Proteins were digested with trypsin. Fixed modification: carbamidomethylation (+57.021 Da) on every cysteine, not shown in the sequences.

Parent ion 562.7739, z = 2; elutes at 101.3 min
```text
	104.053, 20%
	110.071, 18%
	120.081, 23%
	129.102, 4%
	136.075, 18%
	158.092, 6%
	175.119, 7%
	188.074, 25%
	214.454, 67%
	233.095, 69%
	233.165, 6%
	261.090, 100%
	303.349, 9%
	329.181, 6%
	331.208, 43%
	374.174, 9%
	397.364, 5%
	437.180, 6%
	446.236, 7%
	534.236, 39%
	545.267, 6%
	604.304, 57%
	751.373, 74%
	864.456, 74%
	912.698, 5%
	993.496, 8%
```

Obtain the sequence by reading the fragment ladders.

A neutral mass of 1123.533 Da follows from the precursor at m/z 562.7739 with charge 2+.

y ladder (C-terminus first), start = water + proton (19.018):
y1 175.119: +156.101 = R
y 331.208: +156.089 = maybe R, or G + V; order not shown
y 446.236: +115.028 = D
y 604.304: +158.068 = maybe A + S, or G + T; order not shown
y 751.373: +147.069 = F
y 864.456: +113.083 = L/I
y 993.496: +129.040 = E
Spacing between the final y ion and MH+: 131.04 = M

b-ion ladder, read starting at the N-terminus, from a single proton (1.007):
b2 261.090: +260.083 = maybe E + M; order not shown
b3 374.174: +113.084 = L/I

Putting the steps together: MELF(158.068 Da)D(156.089 Da)R. This is not a full sequence. L = Leu or Ile.

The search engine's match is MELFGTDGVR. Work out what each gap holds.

GT weighs 158.069, for the gap of 158.068.
GV weighs 156.090, for the gap of 156.089.
Calculated mass 1123.533 Da; observed 1123.533 Da.

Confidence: firm, 99%
Matched peaks:
imm(M): 104.053
imm(F): 120.081
y1-NH3: 158.092
y1: 175.119
a2: 233.095
b2: 261.090
y3: 331.208
b3: 374.174
y4: 446.236
y6: 604.304
y7: 751.373
y8: 864.456
y9: 993.496